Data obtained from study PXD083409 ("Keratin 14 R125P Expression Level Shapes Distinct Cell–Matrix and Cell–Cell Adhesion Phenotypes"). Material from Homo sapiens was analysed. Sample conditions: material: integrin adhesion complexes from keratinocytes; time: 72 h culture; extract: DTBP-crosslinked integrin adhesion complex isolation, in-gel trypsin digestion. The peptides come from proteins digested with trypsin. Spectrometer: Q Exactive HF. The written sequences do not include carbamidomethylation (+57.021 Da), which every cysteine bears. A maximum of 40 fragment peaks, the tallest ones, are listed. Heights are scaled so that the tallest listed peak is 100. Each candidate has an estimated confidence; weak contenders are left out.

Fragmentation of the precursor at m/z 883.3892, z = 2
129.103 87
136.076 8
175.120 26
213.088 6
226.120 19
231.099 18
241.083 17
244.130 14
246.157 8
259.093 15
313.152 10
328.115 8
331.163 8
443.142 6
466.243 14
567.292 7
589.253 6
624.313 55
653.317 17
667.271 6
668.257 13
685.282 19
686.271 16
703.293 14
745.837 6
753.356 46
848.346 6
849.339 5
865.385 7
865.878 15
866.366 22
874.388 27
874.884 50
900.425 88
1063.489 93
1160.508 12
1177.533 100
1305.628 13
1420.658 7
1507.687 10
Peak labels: y1 +R at 175.120 | y2 +A at 246.157 | y4 +GY at 466.243 | y5 +T at 567.292 | y6 +G at 624.313 | y7 +E at 753.356 | y8 +F at 900.425 | y9 +Y at 1063.489 | y10 +N at 1177.533 | y11 +K at 1305.628 | y11^2 at 653.317 | y12 +D at 1420.658 | y13 +S at 1507.687 | b2 +EE at 259.093 | b5 +SDK at 589.253 | b6 +N at 703.293 | y10-17 at 1160.508 | y13-17^2 at 745.837 | b2-18 at 241.083 | b3-18 at 328.115 | b4-18 at 443.142 | b6-18 at 685.282 | b6-17 at 686.271 | b7-18 at 848.346 | a2 at 231.099 | precursor-18^2 at 874.388 | precursor-17^2 at 874.884 | internal-DK at 244.130 | internal-SDK-18 at 313.152 | internal-SDK at 331.163 | imm Y at 136.076
Sequence: EESDKNYFEGTGYAR - almost certain, 99%
Modified residues: none; Formula: C76H108N20O29; Calculated mass: 1764.7591 Da; Cleavages seen: 12 of 14; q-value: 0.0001; Protein match: Laminin subunit alpha-3 (LAMA3, Q16787); Protein's organism: Homo sapiens; Neutral mass: 1764.764 Da; Residues the ladder does not order: G12-Y13